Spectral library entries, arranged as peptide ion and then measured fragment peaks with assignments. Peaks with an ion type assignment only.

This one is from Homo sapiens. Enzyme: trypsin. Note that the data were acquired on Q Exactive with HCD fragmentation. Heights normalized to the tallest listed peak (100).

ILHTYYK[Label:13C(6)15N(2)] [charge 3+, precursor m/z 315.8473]
• 110.072 (100) Imm-H
• 136.076 (70) Imm-Y
• 137.117 (71) y1-H2O
• 155.127 (81) y1
• 300.181 (13) y2-H2O
• 318.190 (65) y2
• 334.188 (13) LHT-H2O internal
• 351.178 (67) y5-H2O^2
• 352.197 (12) LHT internal
• 360.184 (100) y5^2
• 364.232 (8) b3
• 384.166 (7) HTY-H2O internal
• 402.178 (10) HTY internal
• 407.721 (32) y6-H2O^2
• 416.729 (44) y6^2
• 428.183 (12) TYY internal
• 481.255 (16) y3
• 565.238 (10) HTYY internal
• 582.302 (60) y4
• 701.347 (14) y5-H2O
• 719.356 (20) y5
Certainty: confident